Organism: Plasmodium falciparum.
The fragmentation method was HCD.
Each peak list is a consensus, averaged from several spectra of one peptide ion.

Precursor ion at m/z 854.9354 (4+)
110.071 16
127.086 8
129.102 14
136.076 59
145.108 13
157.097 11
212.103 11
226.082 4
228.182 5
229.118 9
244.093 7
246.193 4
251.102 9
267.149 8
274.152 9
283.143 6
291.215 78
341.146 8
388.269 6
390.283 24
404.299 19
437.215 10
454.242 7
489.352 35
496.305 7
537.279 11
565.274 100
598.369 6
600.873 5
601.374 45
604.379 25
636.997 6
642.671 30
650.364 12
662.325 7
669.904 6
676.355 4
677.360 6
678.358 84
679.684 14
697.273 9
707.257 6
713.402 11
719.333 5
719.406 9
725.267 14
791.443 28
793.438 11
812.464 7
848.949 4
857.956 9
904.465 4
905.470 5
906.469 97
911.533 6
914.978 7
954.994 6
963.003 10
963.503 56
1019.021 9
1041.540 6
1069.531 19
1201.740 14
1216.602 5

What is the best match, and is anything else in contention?
[iTRAQ4plex]-EYQIIDYFFQPNEC[Carbamidomethyl]SHPLK[iTRAQ4plex]DDVVK[iTRAQ4plex] - 99%

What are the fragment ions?
110.071 immonium H | 136.076 immonium Y | 145.108 tag ion | 212.103 int. PN | 226.082 int. NE-H2O | 229.118 int. ID | 244.093 int. NE | 274.152 b(1) | 291.215 y(1) | 341.146 int. PNE | 390.283 y(2) | 437.215 b(2) | 489.352 y(3) | 496.305 y(6)^2 | 537.279 a(3) | 565.274 b(3) | 598.369 int. PLK[iTRAQ4plex]D | 601.374 y(8)^2 | 604.379 y(4) | 642.671 y(14)^3 | 650.364 a(4) | 669.904 y(9)^2 | 678.358 b(4) | 713.402 int. PLK[iTRAQ4plex]DD | 719.406 y(5) | 725.267 int. PNEC[Carbamidomethyl]SH | 791.443 b(5) | 793.438 y(11)^2 | 812.464 int. PLK[iTRAQ4plex]DDV | 848.949 y(12)-H2O^2 | 857.956 y(12)^2 | 906.469 b(6) | 914.978 y(13)^2 | 954.994 y(14)-NH3^2 | 963.503 y(14)^2 | 1019.021 y(15)-NH3^2 | 1041.540 a(7) | 1069.531 b(7) | 1201.740 y(8) | 1216.602 b(8)

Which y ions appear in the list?
y1, y2, y3, y4, y5, y6, y8, y9, y11, y12, y13 and y14.